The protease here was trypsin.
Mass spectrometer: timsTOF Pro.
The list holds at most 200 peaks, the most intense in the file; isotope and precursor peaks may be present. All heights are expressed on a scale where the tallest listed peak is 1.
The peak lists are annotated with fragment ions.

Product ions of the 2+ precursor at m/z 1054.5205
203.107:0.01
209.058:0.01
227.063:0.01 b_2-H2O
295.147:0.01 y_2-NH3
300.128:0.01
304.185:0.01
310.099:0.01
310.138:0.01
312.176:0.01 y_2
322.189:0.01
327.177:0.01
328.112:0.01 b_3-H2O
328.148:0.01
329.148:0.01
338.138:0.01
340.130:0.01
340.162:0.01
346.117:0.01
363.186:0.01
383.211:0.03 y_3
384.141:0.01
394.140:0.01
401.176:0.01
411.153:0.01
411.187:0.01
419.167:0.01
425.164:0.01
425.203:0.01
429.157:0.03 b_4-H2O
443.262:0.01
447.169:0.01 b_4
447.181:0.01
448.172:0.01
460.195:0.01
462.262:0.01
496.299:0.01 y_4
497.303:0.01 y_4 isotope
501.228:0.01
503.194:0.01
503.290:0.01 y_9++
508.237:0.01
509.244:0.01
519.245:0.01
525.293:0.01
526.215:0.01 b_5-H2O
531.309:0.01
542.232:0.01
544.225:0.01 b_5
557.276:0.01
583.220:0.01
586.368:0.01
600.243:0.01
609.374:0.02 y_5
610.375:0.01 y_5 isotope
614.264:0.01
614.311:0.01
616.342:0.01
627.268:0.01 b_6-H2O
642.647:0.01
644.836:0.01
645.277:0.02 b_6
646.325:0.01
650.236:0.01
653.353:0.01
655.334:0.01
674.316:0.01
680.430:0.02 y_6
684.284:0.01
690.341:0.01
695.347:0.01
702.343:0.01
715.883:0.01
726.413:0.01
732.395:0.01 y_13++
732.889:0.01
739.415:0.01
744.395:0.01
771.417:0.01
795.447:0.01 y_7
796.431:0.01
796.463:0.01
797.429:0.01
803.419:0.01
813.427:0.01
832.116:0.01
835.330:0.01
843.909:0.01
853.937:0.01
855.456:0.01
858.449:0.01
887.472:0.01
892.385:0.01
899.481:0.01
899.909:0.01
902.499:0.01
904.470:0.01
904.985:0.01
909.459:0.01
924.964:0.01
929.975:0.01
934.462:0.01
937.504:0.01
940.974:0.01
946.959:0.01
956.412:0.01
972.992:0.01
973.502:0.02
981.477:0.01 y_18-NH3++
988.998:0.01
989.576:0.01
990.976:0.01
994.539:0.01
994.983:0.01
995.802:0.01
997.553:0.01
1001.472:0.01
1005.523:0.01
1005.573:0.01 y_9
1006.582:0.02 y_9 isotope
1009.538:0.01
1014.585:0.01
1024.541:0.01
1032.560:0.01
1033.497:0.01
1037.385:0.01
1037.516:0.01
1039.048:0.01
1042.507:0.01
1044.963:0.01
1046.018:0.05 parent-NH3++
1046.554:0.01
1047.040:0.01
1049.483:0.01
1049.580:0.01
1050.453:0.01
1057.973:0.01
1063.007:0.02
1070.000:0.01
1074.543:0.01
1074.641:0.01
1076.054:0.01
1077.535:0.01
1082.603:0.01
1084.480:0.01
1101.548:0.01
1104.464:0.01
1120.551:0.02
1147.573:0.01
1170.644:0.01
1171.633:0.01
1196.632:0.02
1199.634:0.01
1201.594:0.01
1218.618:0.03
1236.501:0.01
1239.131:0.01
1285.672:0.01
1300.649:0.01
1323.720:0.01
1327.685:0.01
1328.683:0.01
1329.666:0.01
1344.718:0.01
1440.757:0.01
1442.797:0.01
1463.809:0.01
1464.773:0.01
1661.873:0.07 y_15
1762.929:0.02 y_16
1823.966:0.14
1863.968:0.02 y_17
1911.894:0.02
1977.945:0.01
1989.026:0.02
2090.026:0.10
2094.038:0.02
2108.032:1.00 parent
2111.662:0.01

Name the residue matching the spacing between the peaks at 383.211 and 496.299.
Gap of 113.088 observed, consistent with residue mass 113.084 for leucine or isoleucine (L/I).

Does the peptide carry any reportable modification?
No, nothing to report.

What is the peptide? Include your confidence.
1) EDTTPTPETMPLDALIAHR - firm, 99%

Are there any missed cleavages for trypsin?
The peptide contains none.